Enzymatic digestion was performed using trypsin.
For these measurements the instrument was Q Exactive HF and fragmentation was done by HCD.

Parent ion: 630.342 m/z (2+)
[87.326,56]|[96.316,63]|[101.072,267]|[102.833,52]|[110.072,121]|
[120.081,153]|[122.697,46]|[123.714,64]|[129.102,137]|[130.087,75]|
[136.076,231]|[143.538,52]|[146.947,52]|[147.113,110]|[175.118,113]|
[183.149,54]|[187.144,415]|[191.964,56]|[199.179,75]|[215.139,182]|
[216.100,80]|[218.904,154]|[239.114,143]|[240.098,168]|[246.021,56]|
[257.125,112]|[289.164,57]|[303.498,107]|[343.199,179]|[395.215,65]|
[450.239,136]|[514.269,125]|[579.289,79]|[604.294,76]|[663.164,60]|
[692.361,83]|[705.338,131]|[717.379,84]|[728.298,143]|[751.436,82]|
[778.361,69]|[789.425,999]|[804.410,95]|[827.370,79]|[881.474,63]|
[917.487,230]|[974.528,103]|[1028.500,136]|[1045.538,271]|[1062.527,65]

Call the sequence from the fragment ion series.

For the precursor at m/z 630.342 in charge state 2+, the neutral mass is 1258.669 Da.

y ladder from the C-terminus, baseline water + proton = 19.018:
y1 175.118: +156.100 = R
y3 450.239: +275.121 = perhaps F + Q, or K + M(+15.99) (order unknown)
y4 579.289: +129.050 = E
y5 692.361: +113.072 = L/I
y6 789.425: +97.064 = P
y7 917.487: +128.062 = Q
y8 1045.538: +128.051 = Q
What remains between the final y ion and the whole peptide (MH+)? 214.14 = perhaps L/I + T (order unknown)

Take a proton (1.007) as the start and read the b series from the N-terminus:
b2 215.139: +214.132 = perhaps L/I + T (order unknown)
b3 343.199: +128.060 = Q

Partial sequence: {214.132}QQPLE{275.121}R. L stands for leucine or isoleucine, which have the same mass.

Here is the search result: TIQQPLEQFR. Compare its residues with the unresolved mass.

214.132: TI, 214.132 by calculation
275.121: QF, 275.127 by calculation
The whole peptide comes to 1258.667 Da, against 1258.669 measured.

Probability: 0.99
What each peak is:
101.072: Imm-Q
120.081: Imm-F
175.118: y1
187.144: a2
215.139: b2
257.125: int QQ
343.199: b3
395.215: y6^2
450.239: y3
514.269: y8-H2O^2
579.289: y4
692.361: y5
789.425: y6
917.487: y7
1028.500: y8-NH3
1045.538: y8